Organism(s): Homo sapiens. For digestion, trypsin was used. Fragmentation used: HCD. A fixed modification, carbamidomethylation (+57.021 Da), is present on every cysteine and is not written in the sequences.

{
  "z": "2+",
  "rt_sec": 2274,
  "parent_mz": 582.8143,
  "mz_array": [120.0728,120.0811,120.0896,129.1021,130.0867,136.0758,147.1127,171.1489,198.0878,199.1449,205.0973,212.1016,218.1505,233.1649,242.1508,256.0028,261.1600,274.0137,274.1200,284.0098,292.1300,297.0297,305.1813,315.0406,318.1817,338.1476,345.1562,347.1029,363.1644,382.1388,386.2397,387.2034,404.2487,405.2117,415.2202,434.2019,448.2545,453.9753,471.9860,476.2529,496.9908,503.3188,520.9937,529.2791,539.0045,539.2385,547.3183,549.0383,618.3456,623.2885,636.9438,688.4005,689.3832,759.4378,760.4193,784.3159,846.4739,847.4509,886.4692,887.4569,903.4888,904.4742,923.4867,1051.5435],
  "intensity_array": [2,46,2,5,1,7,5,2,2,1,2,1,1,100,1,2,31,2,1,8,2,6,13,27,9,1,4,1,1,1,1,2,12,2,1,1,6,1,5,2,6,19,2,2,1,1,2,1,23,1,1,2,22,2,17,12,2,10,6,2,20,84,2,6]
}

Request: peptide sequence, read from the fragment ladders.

A neutral mass of 1163.614 Da follows from the precursor at m/z 582.8143 with charge 2+.

We read the y series from the C-terminus, starting from water plus a proton (19.018):
y1 147.1127: +128.0949 = K
y2 218.1505: +71.0378 = A
y3 305.1813: +87.0308 = S
y4 404.2487: +99.0674 = V
y5 503.3188: +99.0701 = V
y6 618.3456: +115.0268 = a gap consistent with D
y7 689.3832: +71.0376 = A
y8 760.4193: +71.0361 = A
y9 847.4509: +87.0316 = S
y10 904.4742: +57.0233 = G
y11 1051.5435: +147.0693 = F
Step from the final y ion to the whole peptide (MH+): 113.08 = L/I

In the b series, reading runs from the N-terminus and begins at a proton (1.007):
b2 261.1600: +260.1527 = a gap that could be F + L/I
b3 318.1817: +57.0217 = G
b4 405.2117: +87.0300 = S
b5 476.2529: +71.0412 = A

What the steps support is LFGSAA<gap 115.0268>VVSAK; they leave the rest open. Read L as L or I.

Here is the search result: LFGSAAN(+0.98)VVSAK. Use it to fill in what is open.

- N(+0.98): calculated 115.027, observed 115.0268
Peptide mass: 1163.619 Da (calculated).

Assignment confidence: 99%
Fragment assignments: a2 = 233.1649 | y10 = 904.4742 | imm. F = 120.0811 | b2 = 261.1600 | y6 = 618.3456 | y7 = 689.3832 | y5 = 503.3188 | y8 = 760.4193 | y3 = 305.1813 | y4 = 404.2487 | y9 = 847.4509 | b3 = 318.1817 | y11 = 1051.5435 | y10-H2O = 886.4692 | a5 = 448.2545 | y1 = 147.1127 | y1-H2O = 129.1021 | VV-CO internal = 171.1489 | b5 = 476.2529 | FGS internal = 292.1300 | b4-H2O = 387.2034 | b4 = 405.2117 | FG internal = 205.0973 | b6-H2O = 529.2791 | FGSA internal = 363.1644 | FGS-H2O internal = 274.1200 | y2 = 218.1505 | VV internal = 199.1449 | y4-H2O = 386.2397 | y1-NH3 = 130.0867 | y9-H2O^2+ = 415.2202